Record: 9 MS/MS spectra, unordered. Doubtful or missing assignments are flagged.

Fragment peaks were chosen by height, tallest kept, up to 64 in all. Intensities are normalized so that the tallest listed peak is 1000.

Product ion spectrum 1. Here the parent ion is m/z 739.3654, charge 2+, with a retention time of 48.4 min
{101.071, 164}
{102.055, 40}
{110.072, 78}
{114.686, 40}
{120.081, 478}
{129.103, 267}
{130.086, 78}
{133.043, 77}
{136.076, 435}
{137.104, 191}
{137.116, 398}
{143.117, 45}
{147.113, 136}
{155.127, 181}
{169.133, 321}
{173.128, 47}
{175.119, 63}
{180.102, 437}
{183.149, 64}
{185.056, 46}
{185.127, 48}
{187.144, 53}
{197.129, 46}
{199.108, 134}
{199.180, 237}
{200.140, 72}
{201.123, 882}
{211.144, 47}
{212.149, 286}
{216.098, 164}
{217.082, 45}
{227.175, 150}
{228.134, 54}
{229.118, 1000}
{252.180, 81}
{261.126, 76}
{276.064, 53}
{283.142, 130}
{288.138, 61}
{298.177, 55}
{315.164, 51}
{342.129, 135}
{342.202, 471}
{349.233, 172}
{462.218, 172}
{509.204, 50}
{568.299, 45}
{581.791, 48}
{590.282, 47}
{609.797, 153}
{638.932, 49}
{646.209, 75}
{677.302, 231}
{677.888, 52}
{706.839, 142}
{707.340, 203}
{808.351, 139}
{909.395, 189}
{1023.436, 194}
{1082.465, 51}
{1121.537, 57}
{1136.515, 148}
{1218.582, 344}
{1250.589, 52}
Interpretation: DLLLNTMSQEE(cam)K, leaning
Peak identities: 229.118 b2 | 201.123 a2 | 342.202 b3 | 129.103 y1-H2O | 677.302 y5 | 1023.436 y8 | 909.395 y7 | 462.218 y3 | 101.071 Imm-Q | 1136.515 y9 | 808.351 y6 | 147.113 y1 | 130.086 y1-NH3 | 315.164 y2-H2O | 590.282 y4 | 102.055 Imm-E

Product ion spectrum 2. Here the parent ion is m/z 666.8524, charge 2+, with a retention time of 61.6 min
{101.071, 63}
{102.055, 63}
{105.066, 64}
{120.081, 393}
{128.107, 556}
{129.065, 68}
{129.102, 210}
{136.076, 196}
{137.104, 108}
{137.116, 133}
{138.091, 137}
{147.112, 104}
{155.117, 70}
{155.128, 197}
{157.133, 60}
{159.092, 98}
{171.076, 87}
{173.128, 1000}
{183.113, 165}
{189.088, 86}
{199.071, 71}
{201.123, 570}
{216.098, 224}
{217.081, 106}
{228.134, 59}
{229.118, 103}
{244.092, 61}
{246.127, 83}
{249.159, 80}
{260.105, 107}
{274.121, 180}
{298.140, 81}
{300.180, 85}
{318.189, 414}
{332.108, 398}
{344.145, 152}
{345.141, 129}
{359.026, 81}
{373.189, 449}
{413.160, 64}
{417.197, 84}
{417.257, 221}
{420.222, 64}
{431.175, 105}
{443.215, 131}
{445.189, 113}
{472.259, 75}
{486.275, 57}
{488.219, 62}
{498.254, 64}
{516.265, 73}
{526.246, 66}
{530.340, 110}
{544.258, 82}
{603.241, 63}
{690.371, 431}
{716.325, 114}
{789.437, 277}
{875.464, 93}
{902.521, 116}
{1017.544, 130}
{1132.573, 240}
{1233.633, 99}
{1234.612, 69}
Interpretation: VTDDLVC(cam)LVYK(+8), confident
Theoretical neutral mass: 1331.6886 Da; Matched intensity: 67%; Species: Homo sapiens
Peak identities: 173.128 a2 | 201.123 b2 | 373.189 int LVC(cam) | 690.371 y5 | 318.189 y2 | 332.108 int TDD | 789.437 y6 | 1132.573 y9 | 417.257 y3 | 155.128 y1 | 136.076 Imm-Y | 274.121 int C(cam)L | 183.113 b2-H2O | 344.145 int DDL | 137.116 y1-H2O | 443.215 int DDLV | 1017.544 y8 | 902.521 y7 | 445.189 int TDDL | 530.340 y4 | 260.105 int VC(cam) | 217.081 int TD | 431.175 b4 | 229.118 int DL | 189.088 int TD-CO | 300.180 y2-H2O | 246.127 int C(cam)L-CO | 544.258 b5 | 298.140 b3-H2O | 472.259 int VC(cam)LV | 516.265 a5 | 199.071 int TD-H2O | 526.246 b5-H2O | 413.160 b4-H2O | 488.219 int DLVC(cam) | 486.275 int LVC(cam)L

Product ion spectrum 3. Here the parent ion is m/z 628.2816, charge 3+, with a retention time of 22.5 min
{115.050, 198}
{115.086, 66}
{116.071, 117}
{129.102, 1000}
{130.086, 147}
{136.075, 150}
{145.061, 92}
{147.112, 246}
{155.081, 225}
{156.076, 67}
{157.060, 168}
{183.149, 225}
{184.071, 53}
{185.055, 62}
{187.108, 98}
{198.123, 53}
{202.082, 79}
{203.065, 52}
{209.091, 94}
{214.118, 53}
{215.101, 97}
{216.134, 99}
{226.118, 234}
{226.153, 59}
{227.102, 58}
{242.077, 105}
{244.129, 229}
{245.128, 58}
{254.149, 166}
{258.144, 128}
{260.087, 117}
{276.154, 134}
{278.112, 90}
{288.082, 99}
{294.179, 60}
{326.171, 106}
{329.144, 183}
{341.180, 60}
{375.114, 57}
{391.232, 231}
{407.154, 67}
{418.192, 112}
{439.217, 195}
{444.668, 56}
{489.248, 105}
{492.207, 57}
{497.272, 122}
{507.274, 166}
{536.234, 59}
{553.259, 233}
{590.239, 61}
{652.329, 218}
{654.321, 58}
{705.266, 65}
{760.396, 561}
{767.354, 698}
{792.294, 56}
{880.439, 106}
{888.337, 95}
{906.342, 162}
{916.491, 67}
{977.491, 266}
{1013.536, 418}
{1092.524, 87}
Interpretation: GGSD(cam)DSSKDPIDVNYEK, doubtful; else GGSDD(cam)SSKDPIDVNYEK, doubtful
Too few site-determining ions to place the modification firmly.
Peak identities for the leading candidate: 129.102 y1-H2O | 767.354 y6 | 977.491 y8 | 147.112 y1 | 553.259 y4 | 652.329 y5 | 115.050 b2 | 439.217 y3 | 329.144 int DVN | 906.342 b9 | 136.075 Imm-Y | 130.086 y1-NH3 | 276.154 y2 | 258.144 y2-H2O | 418.192 int DSSK | 326.171 int DPI | 880.439 y7 | 489.248 y8^2 | 888.337 b9-H2O | 1092.524 y9 | 202.082 b3 | 407.154 int NYE | 341.180 int KDP | 536.234 y4-NH3 | 654.321 y11^2 | 375.114 int SD(cam)D | 492.207 int DVNY | 444.668 b9-H2O^2 | 184.071 b3-H2O

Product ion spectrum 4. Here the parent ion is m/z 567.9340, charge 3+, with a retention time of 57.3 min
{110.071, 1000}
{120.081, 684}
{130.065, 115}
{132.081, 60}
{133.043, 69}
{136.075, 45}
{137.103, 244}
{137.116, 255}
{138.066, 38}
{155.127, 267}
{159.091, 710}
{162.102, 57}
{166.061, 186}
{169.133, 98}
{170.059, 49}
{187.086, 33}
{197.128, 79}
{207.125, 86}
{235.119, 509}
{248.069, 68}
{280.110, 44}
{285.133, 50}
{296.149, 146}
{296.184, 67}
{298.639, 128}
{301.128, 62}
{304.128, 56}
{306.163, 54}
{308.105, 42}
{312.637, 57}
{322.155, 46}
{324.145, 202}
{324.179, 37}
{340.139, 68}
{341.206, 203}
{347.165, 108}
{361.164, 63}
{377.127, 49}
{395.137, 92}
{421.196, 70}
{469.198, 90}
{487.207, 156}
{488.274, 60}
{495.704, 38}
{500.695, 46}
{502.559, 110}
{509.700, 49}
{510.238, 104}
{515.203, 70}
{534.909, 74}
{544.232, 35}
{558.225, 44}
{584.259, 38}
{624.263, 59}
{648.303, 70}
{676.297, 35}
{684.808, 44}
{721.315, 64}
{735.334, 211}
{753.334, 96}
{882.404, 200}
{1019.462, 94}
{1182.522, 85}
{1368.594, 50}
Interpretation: VPHWYHFSC(cam)FWK(+8), confident
Theoretical neutral mass: 1700.7802 Da; Matched intensity: 78%; Species: Homo sapiens
Peak identities: 110.071 Imm-H | 159.091 Imm-W | 120.081 Imm-F | 235.119 int PH | 155.127 y1 | 137.116 y1-H2O | 735.334 y5 | 341.206 y2 | 324.145 int HW | 882.404 y6 | 487.207 int HWY | 296.149 int HW-CO | 502.559 y10^3 | 510.238 y7^2 | 169.133 a2 | 753.334 y10^2 | 1019.462 y7 | 395.137 int FSC(cam) | 207.125 int PH-CO | 1182.522 y8 | 197.128 b2 | 534.909 y11^3 | 421.196 int PHW | 648.303 y4 | 133.043 Imm-C(cam) | 248.069 int SC(cam) | 721.315 int PHWYH | 301.128 int YH | 488.274 y3 | 624.263 int HWYH | 285.133 int HF | 1368.594 y9 | 377.127 int FSC(cam)-H2O | 136.075 Imm-Y | 684.808 y9^2 | 280.110 int C(cam)F-CO | 308.105 int C(cam)F | 584.259 int PHWY | 324.179 y2-NH3 | 676.297 y9-NH3^2

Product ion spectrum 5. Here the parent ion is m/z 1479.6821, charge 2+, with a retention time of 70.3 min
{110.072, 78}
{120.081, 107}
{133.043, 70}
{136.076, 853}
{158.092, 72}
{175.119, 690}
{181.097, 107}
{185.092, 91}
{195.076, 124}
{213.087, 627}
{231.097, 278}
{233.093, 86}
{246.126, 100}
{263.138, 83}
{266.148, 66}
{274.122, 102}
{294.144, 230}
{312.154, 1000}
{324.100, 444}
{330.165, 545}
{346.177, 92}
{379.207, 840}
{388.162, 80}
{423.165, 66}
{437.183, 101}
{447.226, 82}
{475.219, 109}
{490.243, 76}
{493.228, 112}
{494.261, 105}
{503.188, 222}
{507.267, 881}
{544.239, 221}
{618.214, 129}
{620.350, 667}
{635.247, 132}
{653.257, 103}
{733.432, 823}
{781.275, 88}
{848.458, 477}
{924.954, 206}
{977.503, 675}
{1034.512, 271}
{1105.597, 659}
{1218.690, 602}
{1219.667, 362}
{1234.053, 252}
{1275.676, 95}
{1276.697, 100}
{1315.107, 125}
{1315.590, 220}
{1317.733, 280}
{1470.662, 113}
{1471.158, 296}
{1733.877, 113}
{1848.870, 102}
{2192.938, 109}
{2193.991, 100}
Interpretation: ETVYC(cam)LNDDDE(cam)TEVLKEDIIQGFR, doubtful; else ETVYC(cam)LNDDDETE(cam)VLKEDIIQGFR, doubtful; else ETVYC(cam)LNDDD(cam)ETEVLKEDIIQGFR, doubtful; else ETVYC(cam)LNDD(cam)DETEVLKEDIIQGFR, doubtful
Too few site-determining ions to place the modification firmly.
Peak identities for the leading candidate: 312.154 b3-H2O | 507.267 y4 | 136.076 Imm-Y | 379.207 y3 | 733.432 y6 | 175.119 y1 | 977.503 y8 | 620.350 y5 | 1105.597 y9 | 213.087 b2-H2O | 1218.690 y10 | 330.165 b3 | 848.458 y7 | 324.100 int YC(cam) | 1471.158 precursor-NH3^2 | 231.097 b2 | 503.188 int C(cam)LND | 635.247 b5-H2O | 1315.107 y21^2 | 1470.662 precursor-H2O^2 | 493.228 b4 | 475.219 b4-H2O | 120.081 Imm-F | 653.257 b5 | 274.122 int C(cam)L | 437.183 int YC(cam)L | 246.126 int C(cam)L-CO | 263.138 int VY | 388.162 int C(cam)LN | 490.243 y4-NH3 | 158.092 y1-NH3 | 133.043 Imm-C(cam)

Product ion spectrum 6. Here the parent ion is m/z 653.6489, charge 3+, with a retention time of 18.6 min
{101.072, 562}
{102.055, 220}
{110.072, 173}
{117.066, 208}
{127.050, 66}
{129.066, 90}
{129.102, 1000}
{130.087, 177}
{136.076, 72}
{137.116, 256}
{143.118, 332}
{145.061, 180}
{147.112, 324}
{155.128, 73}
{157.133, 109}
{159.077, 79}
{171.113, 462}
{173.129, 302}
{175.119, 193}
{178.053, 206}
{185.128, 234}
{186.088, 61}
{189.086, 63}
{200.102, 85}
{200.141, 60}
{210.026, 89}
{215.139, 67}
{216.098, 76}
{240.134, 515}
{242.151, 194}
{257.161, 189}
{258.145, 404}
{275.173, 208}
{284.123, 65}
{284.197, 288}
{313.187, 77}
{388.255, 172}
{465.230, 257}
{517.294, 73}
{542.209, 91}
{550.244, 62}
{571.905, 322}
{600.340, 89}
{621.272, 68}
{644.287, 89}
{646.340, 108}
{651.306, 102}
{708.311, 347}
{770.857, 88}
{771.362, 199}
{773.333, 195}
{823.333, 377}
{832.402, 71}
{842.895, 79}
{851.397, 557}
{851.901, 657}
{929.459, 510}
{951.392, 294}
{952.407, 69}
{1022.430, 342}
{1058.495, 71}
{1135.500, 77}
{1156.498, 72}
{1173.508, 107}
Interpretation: GSLGSQGAKDEPE(cam)EELQK, fairly confident
Theoretical neutral mass: 1957.9229 Da; Matched intensity: 53%; Species: Homo sapiens
Peak identities: 129.102 y1-H2O | 851.901 y15^2 M+1 | 101.072 Imm-Q | 851.397 y15^2 | 240.134 b3-H2O | 929.459 y7 | 258.145 b3 | 147.112 y1 | 465.230 y7^2 | 102.055 Imm-E | 275.173 y2 | 117.066 a2 | 257.161 y2-H2O | 145.061 b2 | 130.087 y1-NH3 | 388.255 y3 | 646.340 y5 | 1173.508 y9 | 651.306 y10^2 | 542.209 int EPE(cam)E | 770.857 y13-NH3^2 | 842.895 b16^2 | 517.294 y4 | 1156.498 y9-NH3 | 1058.495 y8 | 832.402 y6 | 127.050 b2-H2O

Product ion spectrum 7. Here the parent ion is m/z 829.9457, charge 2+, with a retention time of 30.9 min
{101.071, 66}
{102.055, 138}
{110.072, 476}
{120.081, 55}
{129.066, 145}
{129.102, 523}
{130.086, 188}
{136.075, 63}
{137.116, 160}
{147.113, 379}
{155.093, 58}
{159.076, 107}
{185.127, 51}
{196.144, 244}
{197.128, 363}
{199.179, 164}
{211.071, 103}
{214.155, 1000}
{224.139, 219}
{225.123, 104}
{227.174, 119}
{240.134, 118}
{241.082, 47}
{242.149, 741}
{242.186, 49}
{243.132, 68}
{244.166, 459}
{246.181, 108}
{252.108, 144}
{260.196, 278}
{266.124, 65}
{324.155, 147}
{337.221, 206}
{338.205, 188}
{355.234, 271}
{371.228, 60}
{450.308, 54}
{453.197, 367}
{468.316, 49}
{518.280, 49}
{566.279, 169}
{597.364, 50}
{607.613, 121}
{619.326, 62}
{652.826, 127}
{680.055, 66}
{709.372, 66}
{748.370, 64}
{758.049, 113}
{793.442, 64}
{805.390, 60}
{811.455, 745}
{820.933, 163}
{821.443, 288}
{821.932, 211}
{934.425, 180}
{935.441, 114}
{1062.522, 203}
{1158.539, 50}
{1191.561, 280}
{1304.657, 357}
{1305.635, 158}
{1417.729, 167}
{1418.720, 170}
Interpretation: QIILEKEE(cam)TEELK, tentative; else QIILEKE(cam)ETEELK, doubtful
Too few site-determining ions to place the modification firmly.
Peak identities for the leading candidate: 214.155 a2 | 242.149 b2 | 129.102 y1-H2O | 147.113 y1 | 1304.657 y10 | 821.443 precursor-NH3^2 | 1191.561 y9 | 260.196 y2 | 355.234 b3 | 224.139 b2-H2O | 337.221 b3-H2O | 1062.522 y8 | 130.086 y1-NH3 | 338.205 b3-NH3 | 934.425 y7 | 1418.720 y11 M+1 | 1417.729 y11 | 199.179 int II-CO | 820.933 precursor-H2O^2 | 102.055 Imm-E | 652.826 y10^2 | 227.174 int II | 225.123 b2-NH3 | 243.132 int LE | 101.071 a1 | 709.372 y11^2 | 748.370 b12-NH3^2 | 619.326 y5 | 371.228 y3-H2O | 805.390 y6 | 450.308 b4-H2O | 597.364 b5 | 242.186 y2-H2O | 468.316 b4 | 518.280 y4

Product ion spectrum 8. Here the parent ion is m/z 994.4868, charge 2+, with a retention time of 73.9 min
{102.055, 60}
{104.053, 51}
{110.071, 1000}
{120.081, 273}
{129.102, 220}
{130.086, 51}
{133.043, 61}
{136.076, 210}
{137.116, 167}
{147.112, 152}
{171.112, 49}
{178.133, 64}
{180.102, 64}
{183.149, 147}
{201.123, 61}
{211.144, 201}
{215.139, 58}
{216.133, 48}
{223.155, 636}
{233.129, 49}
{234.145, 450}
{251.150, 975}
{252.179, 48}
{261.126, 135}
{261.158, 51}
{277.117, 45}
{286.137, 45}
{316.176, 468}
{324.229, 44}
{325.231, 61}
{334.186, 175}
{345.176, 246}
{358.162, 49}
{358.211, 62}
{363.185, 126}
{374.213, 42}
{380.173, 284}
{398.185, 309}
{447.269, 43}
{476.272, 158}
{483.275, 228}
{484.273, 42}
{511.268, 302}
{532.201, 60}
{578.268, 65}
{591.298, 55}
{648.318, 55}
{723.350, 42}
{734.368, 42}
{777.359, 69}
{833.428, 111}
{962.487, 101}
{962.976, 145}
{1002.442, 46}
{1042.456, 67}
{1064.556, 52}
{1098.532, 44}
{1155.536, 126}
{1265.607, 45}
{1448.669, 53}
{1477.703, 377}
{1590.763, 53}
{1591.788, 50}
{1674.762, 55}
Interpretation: HLM(ox)LPDFD(cam)LLEDIESK, tentative; else HLM(ox)LPDFDLLED(cam)IESK, doubtful; else HLM(ox)LPDFDLLE(cam)DIESK, doubtful
Too few site-determining ions to place the modification firmly.
Peak identities for the leading candidate: 110.071 Imm-H | 251.150 b2 | 223.155 a2 | 234.145 y2 | 1477.703 y12 | 398.185 b3 | 511.268 b4 | 380.173 b3-H2O | 120.081 Imm-F | 345.176 y3-H2O | 483.275 a4 | 129.102 y1-H2O | 211.144 int LP | 334.186 b3-CH4SO | 476.272 y4 | 147.112 y1 | 183.149 int LP-CO | 261.126 int LM(ox) | 1155.536 b9 | 363.185 y3 | 833.428 y7 | 962.487 precursor-CH4SO^2 | 1042.456 b8 | 578.268 b9^2 | 102.055 Imm-E | 532.201 int PDFD(cam) | 591.298 y5 | 1590.763 y13 | 130.086 y1-NH3 | 104.053 Imm-M | 358.162 int LED | 233.129 int LM(ox)-CO | 216.133 y2-H2O | 286.137 int D(cam)L | 1265.607 y10 | 447.269 b4-CH4SO | 374.213 int LM(ox)L | 723.350 b6

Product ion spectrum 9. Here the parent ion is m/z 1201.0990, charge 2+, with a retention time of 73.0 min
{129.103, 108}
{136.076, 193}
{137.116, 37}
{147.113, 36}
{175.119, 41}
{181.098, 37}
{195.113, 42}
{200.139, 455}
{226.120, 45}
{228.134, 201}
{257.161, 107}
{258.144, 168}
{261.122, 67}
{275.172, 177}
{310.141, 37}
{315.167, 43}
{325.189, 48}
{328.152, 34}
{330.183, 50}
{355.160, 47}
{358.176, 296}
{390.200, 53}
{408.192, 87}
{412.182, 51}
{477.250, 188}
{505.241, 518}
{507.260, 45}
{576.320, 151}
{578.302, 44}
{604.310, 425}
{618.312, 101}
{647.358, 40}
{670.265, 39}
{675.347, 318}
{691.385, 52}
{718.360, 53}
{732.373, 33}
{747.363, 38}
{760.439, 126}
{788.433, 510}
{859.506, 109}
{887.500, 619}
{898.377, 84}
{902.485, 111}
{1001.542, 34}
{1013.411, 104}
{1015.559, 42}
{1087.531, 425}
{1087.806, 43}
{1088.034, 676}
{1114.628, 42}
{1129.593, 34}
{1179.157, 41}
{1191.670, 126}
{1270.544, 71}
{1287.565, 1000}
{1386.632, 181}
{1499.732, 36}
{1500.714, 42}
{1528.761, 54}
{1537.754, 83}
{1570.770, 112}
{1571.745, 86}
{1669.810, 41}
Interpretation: NIPPYFVALVPQEE(cam)ELDDQK, tentative; else NIPPYFVALVPQE(cam)EELDDQK, doubtful; else NIPPYFVALVPQEEE(cam)LDDQK, doubtful
Too few site-determining ions to place the modification firmly.
Peak identities for the leading candidate: 1287.565 y10 | 1088.034 y18^2 M+1 | 200.139 a2 | 604.310 int PPYFV | 1087.531 y18^2 | 675.347 int PPYFVA | 358.176 int PPY | 228.134 b2 | 136.076 Imm-Y | 1386.632 y11 | 275.172 y2 | 258.144 y2-NH3 | 1570.770 y13 | 902.485 b8 | 129.103 y1-H2O | 257.161 y2-H2O | 618.312 y5 | 408.192 int PYF | 1270.544 y10-NH3 | 390.200 y3 | 691.385 int PYFVAL | 325.189 b3 | 355.160 int PQE | 507.260 int PYFV | 578.302 int PYFVA | 1114.628 b10 | 1015.559 b9 | 1669.810 y14 | 670.265 int PQEE(cam)E | 747.363 y6 | 147.113 y1 | 1499.732 y12 | 732.373 b6

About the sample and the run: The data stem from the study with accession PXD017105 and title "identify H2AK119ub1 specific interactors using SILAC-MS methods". The sample material stems from Homo sapiens. Sample conditions: strain: HEK293T; material: nuclear extract pull-down; extract: mononucleosome pull-down, in-gel digest; bait: H2AK119ub1 mononucleosome and unmodified H2A mononucleosome mixed. Digestion: trypsin. MS/MS on Q Exactive, fragmentation by HCD.